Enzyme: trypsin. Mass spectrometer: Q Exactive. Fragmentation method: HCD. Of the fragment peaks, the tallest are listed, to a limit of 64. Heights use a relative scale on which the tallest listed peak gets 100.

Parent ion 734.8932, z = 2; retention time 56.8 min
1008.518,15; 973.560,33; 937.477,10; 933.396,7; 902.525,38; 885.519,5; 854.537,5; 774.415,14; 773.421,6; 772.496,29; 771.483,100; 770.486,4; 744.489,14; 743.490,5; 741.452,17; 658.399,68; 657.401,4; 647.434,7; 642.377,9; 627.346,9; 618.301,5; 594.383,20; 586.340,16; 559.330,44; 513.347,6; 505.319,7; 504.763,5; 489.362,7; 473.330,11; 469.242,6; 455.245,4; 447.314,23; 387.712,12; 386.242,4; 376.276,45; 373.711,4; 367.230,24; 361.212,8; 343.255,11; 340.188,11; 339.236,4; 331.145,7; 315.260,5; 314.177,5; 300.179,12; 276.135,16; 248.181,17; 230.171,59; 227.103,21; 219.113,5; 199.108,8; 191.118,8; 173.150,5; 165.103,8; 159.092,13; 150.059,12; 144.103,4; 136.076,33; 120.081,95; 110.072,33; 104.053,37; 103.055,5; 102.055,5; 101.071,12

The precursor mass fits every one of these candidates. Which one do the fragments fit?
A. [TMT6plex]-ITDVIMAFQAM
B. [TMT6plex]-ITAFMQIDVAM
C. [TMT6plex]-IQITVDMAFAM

Choice A ([TMT6plex]-ITDVIMAFQAM).

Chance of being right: 0.99
Peaks accounted for: 101.071 = immonium Q | 104.053 = immonium M | 120.081 = immonium F | 150.059 = y1+ | 191.118 = internal AF-CO | 219.113 = internal AF | 230.171 = cleaved tag | 276.135 = internal FQ | 315.260 = a1+ | 331.145 = y3-H2O+ | 343.255 = b1+ | 559.330 = b3+ | 658.399 = b4+ | 743.490 = a5+ | 771.483 = b5+ | 902.525 = b6+ | 973.560 = b7+